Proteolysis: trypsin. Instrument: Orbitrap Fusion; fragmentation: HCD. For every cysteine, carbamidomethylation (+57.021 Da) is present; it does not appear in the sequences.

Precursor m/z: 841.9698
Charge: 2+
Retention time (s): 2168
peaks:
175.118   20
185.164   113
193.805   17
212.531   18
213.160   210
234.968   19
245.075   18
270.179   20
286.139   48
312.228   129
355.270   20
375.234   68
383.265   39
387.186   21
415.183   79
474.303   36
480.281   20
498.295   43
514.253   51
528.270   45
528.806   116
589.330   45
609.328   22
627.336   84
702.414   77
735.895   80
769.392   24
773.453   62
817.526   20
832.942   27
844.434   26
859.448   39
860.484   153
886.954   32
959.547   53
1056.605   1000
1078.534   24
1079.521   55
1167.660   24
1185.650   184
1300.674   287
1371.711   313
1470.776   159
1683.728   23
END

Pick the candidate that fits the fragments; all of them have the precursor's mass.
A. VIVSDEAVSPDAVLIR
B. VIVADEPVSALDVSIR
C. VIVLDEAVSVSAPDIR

B = VIVADEPVSALDVSIR.

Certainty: 99%
Peak labels:
y1 175.118
y3 375.234
y4 474.303
y5 589.330
y6 702.414
y7 773.453
y8 860.484
y9 959.547
y9^2 480.281
y10 1056.605
y10^2 528.806
y11 1185.650
y12 1300.674
y13 1371.711
y14 1470.776
y14^2 735.895
b2 213.160
b3 312.228
b4 383.265
b5 498.295
b6 627.336
b6-18 609.328
a2 185.164
a4 355.270
DE internal 245.075
VAD internal 286.139
SALD internal 387.186
VADE internal 415.183